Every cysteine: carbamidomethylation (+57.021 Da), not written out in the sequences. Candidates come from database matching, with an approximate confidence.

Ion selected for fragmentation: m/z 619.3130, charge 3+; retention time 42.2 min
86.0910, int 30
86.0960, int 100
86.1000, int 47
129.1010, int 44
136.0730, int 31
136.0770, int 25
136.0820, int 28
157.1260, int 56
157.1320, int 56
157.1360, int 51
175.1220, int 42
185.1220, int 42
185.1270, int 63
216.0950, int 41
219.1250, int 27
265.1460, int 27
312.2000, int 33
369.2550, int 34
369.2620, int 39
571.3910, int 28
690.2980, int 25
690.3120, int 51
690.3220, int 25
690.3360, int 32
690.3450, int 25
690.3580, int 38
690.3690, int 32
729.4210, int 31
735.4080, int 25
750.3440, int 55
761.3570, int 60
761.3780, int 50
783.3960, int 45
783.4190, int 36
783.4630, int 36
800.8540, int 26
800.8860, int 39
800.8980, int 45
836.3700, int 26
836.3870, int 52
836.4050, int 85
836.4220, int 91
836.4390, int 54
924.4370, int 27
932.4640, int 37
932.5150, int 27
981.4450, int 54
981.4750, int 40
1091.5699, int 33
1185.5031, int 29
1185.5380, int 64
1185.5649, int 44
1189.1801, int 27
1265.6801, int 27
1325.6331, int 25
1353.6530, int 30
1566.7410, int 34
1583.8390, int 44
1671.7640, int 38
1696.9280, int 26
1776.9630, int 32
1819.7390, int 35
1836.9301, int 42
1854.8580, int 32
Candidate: ALATGEKGFGYAGSSFHR (90%)
Modified residues: none | Formula: C83H122N24O25 | Monoisotopic mass: 1854.9013 Da | Precursor error: +8.5 ppm | Explained intensity: 28% | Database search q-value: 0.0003 | Precursor neutral mass: 1854.917 Da | Order not shown by the fragments: A1-L2, G5-K7, G8-F9, G13-H17
Peak annotations:
- 86.10: L/I immonium
- 836.41: y16 2+
- 1185.54: y11
- 185.13: b2
- 157.13: a2
- 750.34: y14 2+
- 981.45: y9
- 761.38: y7
- 175.12: y1
- 800.89: y15 2+
- 1671.76: y16
- 690.34: y6
- 924.44: y8
- 136.08: Y immonium

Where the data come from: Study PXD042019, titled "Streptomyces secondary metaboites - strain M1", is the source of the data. The material is from Streptomyces globisporus. Recorded for this sample: strain: M1 (rhizosphere isolate); material: mycelium (intracellular proteins); time: 3 days; extract: tryptic/Lys-C peptides of TCA-precipitated protein. Digestion of the proteins employed trypsin. Mass spectrometer used: TripleTOF 5600.